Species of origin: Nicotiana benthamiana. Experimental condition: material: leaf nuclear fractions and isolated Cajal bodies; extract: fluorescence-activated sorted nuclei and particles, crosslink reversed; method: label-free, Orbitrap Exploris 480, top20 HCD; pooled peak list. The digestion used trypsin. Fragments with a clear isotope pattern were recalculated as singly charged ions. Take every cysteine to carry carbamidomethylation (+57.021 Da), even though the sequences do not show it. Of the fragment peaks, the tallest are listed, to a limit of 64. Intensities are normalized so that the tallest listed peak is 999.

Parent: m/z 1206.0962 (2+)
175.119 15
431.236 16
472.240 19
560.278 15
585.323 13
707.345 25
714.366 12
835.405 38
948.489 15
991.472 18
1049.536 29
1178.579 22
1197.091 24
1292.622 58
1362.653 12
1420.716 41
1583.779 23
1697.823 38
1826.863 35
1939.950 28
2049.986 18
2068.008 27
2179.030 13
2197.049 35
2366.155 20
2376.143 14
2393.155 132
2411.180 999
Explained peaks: 175.119 = y1, 431.236 = y3, 560.278 = y4, 707.345 = y5, 835.405 = y6, 948.489 = y7, 1049.536 = y8, 1178.579 = y9, 1292.622 = y10, 1420.716 = y11, 1583.779 = y12, 1697.823 = y13, 1826.863 = y14, 1939.950 = y15, 2068.008 = y16, 2197.049 = y17, 472.240 = b4, 585.323 = b5, 714.366 = b6, 991.472 = b8, 1362.653 = b11, 2049.986 = y16-H2O, 2179.030 = y17-H2O, 1197.091 = p-H2O 2+, 2411.180 = p
Leading candidate: TLEQLENYKNETIQFEQQR
Estimated confidence: very strong, 99%
Mods: none | Molecular formula: C104H163N29O37 | Calculated mass: 2410.1765 Da | Error: +0.6 ppm | Bond coverage: 16 of 18 | Precursor neutral mass: 2410.178 Da